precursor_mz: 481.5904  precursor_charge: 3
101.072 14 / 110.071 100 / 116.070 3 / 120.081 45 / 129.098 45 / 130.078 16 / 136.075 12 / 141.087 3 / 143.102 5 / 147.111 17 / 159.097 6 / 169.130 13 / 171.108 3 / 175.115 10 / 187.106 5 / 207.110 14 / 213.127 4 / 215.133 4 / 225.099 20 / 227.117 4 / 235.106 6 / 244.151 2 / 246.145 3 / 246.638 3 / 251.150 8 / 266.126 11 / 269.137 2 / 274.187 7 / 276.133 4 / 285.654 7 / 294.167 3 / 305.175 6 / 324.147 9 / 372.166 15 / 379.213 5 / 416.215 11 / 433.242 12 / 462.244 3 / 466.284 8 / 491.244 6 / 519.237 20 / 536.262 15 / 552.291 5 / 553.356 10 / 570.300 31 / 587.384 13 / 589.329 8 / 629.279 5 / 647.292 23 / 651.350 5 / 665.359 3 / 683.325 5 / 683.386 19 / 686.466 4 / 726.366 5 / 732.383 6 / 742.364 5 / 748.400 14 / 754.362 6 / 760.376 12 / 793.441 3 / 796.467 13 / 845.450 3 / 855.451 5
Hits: {"HSFFQLIHQGTK": "50%", "HSFFQLLHQGTK": "50%"}
Mass alone cannot separate the I and L versions.
Neutral mass: 1441.749 Da
Matched peaks for the leading candidate:
101.072 14 immonium Q / 110.071 100 immonium H / 116.070 3 y2-17^2+ / 120.081 45 immonium F / 129.098 45 ? / 130.078 16 ? / 136.075 12 ? / 141.087 3 ? / 143.102 5 ? / 147.111 17 y1 / 159.097 6 ? / 169.130 13 ? / 171.108 3 ? / 175.115 10 ? / 187.106 5 ? / 207.110 14 ? / 213.127 4 ? / 215.133 4 ? / 225.099 20 b2 / 227.117 4 ? / 235.106 6 int SF / 244.151 2 ? / 246.145 3 ? / 246.638 3 ? / 251.150 8 int IH / 266.126 11 int HQ / 269.137 2 ? / 274.187 7 ? / 276.133 4 int FQ / 285.654 7 y5^2+ / 294.167 3 ? / 305.175 6 ? / 324.147 9 b5^2+ / 372.166 15 b3 / 379.213 5 ? / 416.215 11 y4-17 / 433.242 12 y4 / 462.244 3 ? / 466.284 8 ? / 491.244 6 ? / 519.237 20 b4 / 536.262 15 ? / 552.291 5 y5-18 / 553.356 10 ? / 570.300 31 y5 / 587.384 13 ? / 589.329 8 ? / 629.279 5 b5-18 / 647.292 23 b5 / 651.350 5 ? / 665.359 3 ? / 683.325 5 ? / 683.386 19 y6 / 686.466 4 ? / 726.366 5 ? / 732.383 6 a6 / 742.364 5 b6-18 / 748.400 14 ? / 754.362 6 ? / 760.376 12 b6 / 793.441 3 ? / 796.467 13 y7 / 845.450 3 ? / 855.451 5 b7-18

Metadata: Protease used: trypsin.